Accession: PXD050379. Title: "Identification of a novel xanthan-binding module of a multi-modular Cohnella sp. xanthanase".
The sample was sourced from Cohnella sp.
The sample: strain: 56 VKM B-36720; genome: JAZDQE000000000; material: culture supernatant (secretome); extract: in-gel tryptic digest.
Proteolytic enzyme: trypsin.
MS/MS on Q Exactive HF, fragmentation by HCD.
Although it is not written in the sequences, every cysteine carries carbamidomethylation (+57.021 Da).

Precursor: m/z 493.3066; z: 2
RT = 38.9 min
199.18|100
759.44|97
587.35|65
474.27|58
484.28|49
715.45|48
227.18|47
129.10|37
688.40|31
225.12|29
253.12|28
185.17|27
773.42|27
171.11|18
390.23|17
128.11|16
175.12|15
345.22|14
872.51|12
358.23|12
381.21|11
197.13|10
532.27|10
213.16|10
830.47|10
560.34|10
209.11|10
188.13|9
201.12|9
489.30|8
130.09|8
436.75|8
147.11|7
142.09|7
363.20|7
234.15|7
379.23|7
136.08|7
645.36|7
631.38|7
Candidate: LLAGAAVGVSK
Chance of being right: 0.99
Modified residues: none | Monoisotopic mass: 984.5968 Da | Observed mass: 984.599 Da | Stretches of unproven order: G8-V9
Peak labels:
199.18|100 "a2"
759.44|97 "y9"
587.35|65 "none"
474.27|58 "none"
484.28|49 "none"
715.45|48 "none"
227.18|47 "b2"
129.10|37 "y1-H2O"
688.40|31 "y8"
225.12|29 "none"
253.12|28 "none"
185.17|27 "none"
773.42|27 "none"
171.11|18 "none"
390.23|17 "y4"
128.11|16 "none"
175.12|15 "none"
345.22|14 "none"
872.51|12 "y10"
358.23|12 "none"
381.21|11 "none"
197.13|10 "none"
532.27|10 "none"
213.16|10 "none"
830.47|10 "none"
560.34|10 "y6"
209.11|10 "none"
188.13|9 "none"
201.12|9 "none"
489.30|8 "y5"
130.09|8 "y1-NH3"
436.75|8 "none"
147.11|7 "y1"
142.09|7 "none"
363.20|7 "none"
234.15|7 "y2"
379.23|7 "none"
136.08|7 "none"
645.36|7 "none"
631.38|7 "y7"